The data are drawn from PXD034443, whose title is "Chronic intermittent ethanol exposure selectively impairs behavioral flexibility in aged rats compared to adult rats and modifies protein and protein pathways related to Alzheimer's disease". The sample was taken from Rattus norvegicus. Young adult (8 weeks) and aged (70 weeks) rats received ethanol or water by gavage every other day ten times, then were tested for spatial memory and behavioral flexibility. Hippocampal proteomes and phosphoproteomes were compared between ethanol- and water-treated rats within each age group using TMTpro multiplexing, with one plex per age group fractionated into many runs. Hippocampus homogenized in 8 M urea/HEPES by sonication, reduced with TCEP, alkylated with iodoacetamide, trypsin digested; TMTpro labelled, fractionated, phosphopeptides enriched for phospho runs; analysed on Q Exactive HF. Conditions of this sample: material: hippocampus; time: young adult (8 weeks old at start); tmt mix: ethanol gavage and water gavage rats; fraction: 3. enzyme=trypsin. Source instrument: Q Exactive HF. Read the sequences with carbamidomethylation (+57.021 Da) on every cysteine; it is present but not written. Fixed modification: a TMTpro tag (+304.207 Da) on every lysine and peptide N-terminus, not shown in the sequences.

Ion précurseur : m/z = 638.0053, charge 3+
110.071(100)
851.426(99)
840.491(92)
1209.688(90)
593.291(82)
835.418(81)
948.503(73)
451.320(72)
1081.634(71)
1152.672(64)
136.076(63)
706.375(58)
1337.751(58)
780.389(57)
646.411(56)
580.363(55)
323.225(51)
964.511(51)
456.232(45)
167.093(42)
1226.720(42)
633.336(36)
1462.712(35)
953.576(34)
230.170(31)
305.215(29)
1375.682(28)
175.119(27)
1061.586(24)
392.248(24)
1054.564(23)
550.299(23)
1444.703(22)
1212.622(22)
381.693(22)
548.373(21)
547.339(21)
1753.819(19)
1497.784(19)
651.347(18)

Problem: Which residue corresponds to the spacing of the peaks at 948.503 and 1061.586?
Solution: Observed 113.083, residue mass 113.084, matched to leucine or isoleucine (L/I).

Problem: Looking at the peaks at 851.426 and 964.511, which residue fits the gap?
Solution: The step is 113.085; leucine or isoleucine (L/I) has residue mass 113.084 and matches it.

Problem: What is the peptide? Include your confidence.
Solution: NMTEALLELHGHSR - 0.99

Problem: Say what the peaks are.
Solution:
- imm H, 110.071
- b5, 851.426
- y5, 593.291
- y7, 835.418
- y8, 948.503
- y6, 706.375
- b4, 780.389
- b6, 964.511
- y4, 456.232
- b3-H2O, 633.336
- whole tag, 305.215
- y1, 175.119
- y9, 1061.586
- b2, 550.299
- b3, 651.347

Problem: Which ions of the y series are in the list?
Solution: y1, y4, y5, y6, y7, y8 and y9.

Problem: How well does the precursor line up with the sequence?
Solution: With a calculated m/z of 638.0058, the error comes to -0.9 ppm.

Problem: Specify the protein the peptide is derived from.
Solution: Coronin (Coro2b, F1LMV9), residues 125 to 138.